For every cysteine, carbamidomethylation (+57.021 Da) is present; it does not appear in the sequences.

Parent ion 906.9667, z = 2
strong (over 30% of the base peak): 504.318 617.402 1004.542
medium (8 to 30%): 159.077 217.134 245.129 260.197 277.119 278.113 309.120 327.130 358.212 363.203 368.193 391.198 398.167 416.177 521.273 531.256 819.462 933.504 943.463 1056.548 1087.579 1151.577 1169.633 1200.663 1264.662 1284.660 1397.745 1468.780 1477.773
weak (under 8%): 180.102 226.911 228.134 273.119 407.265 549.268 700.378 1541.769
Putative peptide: SALGGYLM[Oxidation]ANSDLPFIK (0.99)
Modifications: oxidation on M8
Theoretical neutral mass: 1811.9128 Da
Precursor mass error: +3.3 ppm
Matched intensity: 70%
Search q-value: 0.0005
Residues whose order the peaks leave open: S1-A2, G4-Y6, S11-D12, I16-K17
Explained peaks:
b2	159.077
PF-CO internal	217.134
LGG internal	228.134
PF internal	245.129
y2	260.197
ANS internal	273.119
GGY internal	278.113
LPF internal	358.212
b5-H2O	368.193
LGGY internal	391.198
y3	407.265
y4	504.318
a6	521.273
b6-H2O	531.256
b6	549.268
y5	617.402
y7	819.462
y8	933.504
y9	1004.542
y10-CH4SO	1087.579
y10	1151.577
y11-CH4SO	1200.663
y11	1264.662
y14-CH4SO	1477.773
y14	1541.769

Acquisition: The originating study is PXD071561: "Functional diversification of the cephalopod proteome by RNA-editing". The sample was sourced from Doryteuthis pealeii. The protease used was trypsin. Instrument = Orbitrap Exploris 480; fragmentation = HCD.